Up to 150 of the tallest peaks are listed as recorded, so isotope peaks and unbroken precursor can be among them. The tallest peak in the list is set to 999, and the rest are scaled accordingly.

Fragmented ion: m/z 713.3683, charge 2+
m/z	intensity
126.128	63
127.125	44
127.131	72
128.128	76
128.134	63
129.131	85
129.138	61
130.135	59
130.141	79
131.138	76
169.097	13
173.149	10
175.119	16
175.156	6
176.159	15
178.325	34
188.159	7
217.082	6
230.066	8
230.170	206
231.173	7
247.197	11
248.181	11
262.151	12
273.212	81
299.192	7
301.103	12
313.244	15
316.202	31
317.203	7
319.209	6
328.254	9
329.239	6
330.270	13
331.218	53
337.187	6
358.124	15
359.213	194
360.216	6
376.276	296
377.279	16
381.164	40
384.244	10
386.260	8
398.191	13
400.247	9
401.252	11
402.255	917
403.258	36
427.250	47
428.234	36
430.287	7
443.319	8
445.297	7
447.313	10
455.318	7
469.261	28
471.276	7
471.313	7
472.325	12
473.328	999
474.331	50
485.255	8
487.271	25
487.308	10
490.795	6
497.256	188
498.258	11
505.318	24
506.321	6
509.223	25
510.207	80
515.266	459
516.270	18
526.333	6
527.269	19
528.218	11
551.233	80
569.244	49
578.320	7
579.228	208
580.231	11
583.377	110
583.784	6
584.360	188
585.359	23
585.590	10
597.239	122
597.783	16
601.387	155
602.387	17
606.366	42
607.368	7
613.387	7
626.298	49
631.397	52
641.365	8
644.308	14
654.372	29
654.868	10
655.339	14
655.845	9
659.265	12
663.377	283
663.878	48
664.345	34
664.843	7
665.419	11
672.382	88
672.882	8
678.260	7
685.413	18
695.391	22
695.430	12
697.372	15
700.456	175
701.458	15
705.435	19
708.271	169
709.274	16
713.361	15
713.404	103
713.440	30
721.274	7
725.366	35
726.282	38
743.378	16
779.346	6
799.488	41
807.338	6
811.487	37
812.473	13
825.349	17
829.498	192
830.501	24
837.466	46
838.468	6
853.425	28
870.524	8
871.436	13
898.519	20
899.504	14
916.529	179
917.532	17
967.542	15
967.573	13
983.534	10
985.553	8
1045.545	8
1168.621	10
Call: (+229.16)-EC(+47.98)SEVQPK(+229.16)
Certainty: high
Other contenders: -
Formula: C53[13C]8H102N12[15N]2O22S
Theoretical neutral mass: 1424.7223 Da
Precursor mass error: -0.2 ppm
Backbone bonds with an ion: 7 of 7
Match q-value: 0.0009
Stretches of unproven order: none
Labelled peaks:
126.128  reporter
127.125  reporter
127.131  reporter
128.128  reporter
128.134  reporter
129.131  reporter
129.138  reporter
130.135  reporter
130.141  reporter
131.138  reporter
217.082  internal SE
230.170  whole tag
231.173  whole tag iso1
331.218  a1
359.213  b1
360.216  b1 iso1
376.276  y1
377.279  y1 iso1
455.318  y2-H2O
473.328  y2
474.331  y2 iso1
510.207  b2
569.244  a3
579.228  b3-H2O
580.231  b3-H2O iso1
583.377  y3-H2O
584.360  y3-NH3
585.359  y3-NH3 iso1
597.239  b3
601.387  y3
602.387  y3 iso1
700.456  y4
701.458  y4 iso1
708.271  b4-H2O
709.274  b4-H2O iso1
726.282  b4
807.338  b5-H2O
811.487  y5-H2O
812.473  y5-NH3
825.349  b5
829.498  y5
830.501  y5 iso1
898.519  y6-H2O
899.504  y6-NH3
916.529  y6
917.532  y6 iso1

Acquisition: The sample material stems from Mus musculus. The sample: strain: C57BL/6J; material: quadriceps muscle; extract: TiO2 phosphopeptide enrichment (acetyl-lysine flow-through); sex: male; mixed groups: young, aged, aged + Corylin, pooled reference. The digestion used trypsin. Acquisition was done on Orbitrap Fusion Lumos.